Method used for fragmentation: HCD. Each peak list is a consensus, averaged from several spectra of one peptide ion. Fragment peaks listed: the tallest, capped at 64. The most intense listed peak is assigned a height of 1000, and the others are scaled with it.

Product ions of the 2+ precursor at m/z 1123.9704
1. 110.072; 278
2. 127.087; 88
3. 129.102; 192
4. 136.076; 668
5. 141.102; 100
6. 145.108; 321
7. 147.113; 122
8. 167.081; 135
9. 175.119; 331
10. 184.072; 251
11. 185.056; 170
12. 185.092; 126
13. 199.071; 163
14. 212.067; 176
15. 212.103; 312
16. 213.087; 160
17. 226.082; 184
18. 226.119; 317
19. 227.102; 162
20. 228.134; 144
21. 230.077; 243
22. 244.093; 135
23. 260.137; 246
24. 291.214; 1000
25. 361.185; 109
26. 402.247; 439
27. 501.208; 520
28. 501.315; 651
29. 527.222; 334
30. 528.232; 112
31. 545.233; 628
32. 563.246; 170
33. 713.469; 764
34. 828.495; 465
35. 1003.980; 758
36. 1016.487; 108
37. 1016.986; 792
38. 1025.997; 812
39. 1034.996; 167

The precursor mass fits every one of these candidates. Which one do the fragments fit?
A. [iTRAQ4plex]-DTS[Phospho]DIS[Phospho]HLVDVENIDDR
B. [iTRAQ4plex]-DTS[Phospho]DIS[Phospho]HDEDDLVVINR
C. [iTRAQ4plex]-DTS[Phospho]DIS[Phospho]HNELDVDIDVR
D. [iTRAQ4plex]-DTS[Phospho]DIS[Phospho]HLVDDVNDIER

Selected: B, [iTRAQ4plex]-DTS[Phospho]DIS[Phospho]HDEDDLVVINR. Matches among the b and y ions: 3 for A, 7 for B, 3 for C and 3 for D.

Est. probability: 0.95
Marked peaks: immonium H at 110.072, whole tag at 145.108, y1 at 175.119, b1 at 260.137, b2 at 361.185, y3 at 402.247, y4 at 501.315, b4-H3PO4 at 545.233, y6 at 713.469, y7 at 828.495